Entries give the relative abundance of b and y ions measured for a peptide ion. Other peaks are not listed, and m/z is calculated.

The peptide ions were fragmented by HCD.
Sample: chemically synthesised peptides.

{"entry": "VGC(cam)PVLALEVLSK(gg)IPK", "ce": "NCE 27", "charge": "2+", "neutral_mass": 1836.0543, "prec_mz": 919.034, "mz": [244.17,1140.70,1211.74,760.97,1027.61,626.33,898.57,1324.82,1520.94,513.25,317.13,697.37,686.42,799.50,1038.57,840.99,357.25,939.50], "abundance": [100,100,97,89,66,58,54,54,53,52,51,48,44,42,30,29,28,27], "ion": ["y2","y9","y10","y13^2","y8","b6","y7","y11","y13","b5","b3","b7","y5","y6","b10","y14^2","y3","b9"]}

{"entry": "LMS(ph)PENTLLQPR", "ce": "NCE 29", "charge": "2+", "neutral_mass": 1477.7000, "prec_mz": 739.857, "mz": [841.49,1067.58,272.17,400.23,534.30,513.31,412.13,727.45,175.12,626.40,1234.58,245.13,970.53], "abundance": [100,91,82,72,51,50,47,44,40,36,26,24,23], "ion": ["y7","y9","y2","y3","y9^2","y4","b3","y6","y1","y5","y10","b2","y8"]}

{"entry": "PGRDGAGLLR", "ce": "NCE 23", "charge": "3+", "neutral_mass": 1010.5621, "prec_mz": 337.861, "mz": [213.61,586.37,457.76,288.20,458.31,175.12,277.64,611.29,401.29,554.27,242.12,483.23,529.35,156.09,201.15,306.15,362.69,429.25,724.37,229.66,265.18,311.18,426.21], "abundance": [100,72,68,14,14,7,7,7,5,5,4,3,3,2,2,2,2,2,2,1,1,1,1], "ion": ["b4^2","y6","y9^2","y2","y4","y1","b6^2","b7","y3","b6","b5^2","b5","y5","b3^2","y3^2","b7^2","b8^2","y8^2","b8","y4^2","y5^2","b3","b4"]}

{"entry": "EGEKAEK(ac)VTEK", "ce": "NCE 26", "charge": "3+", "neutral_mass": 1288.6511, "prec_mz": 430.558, "mz": [377.20,476.27,147.11,646.38,580.81,487.78,276.16,323.69,238.64,552.30,846.46,775.42,189.11,423.73,187.07,388.21], "abundance": [100,83,25,25,20,19,15,13,7,6,6,4,3,3,2,2], "ion": ["y3","y4","y1","y5","y10^2","y8^2","y2","y5^2","y4^2","y9^2","y7","y6","y3^2","y7^2","b2","y6^2"]}

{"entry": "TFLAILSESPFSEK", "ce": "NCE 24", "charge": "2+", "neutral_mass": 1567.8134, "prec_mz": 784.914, "mz": [910.42,1023.50,433.24,249.12,546.33,362.21,1136.58,694.34,1207.62,823.38,607.31,659.41,1320.70,363.19,660.86,746.44,147.11,276.16,568.80,962.52,875.49,510.26], "abundance": [100,99,82,59,54,53,39,36,32,30,28,21,14,8,7,5,4,4,3,3,2,1], "ion": ["y8","y9","b4","b2","b5","b3","y10","y6","y11","y7","y5","b6","y12","y3","y12^2","b7","y1","y2","y10^2","b9","b8","y4"]}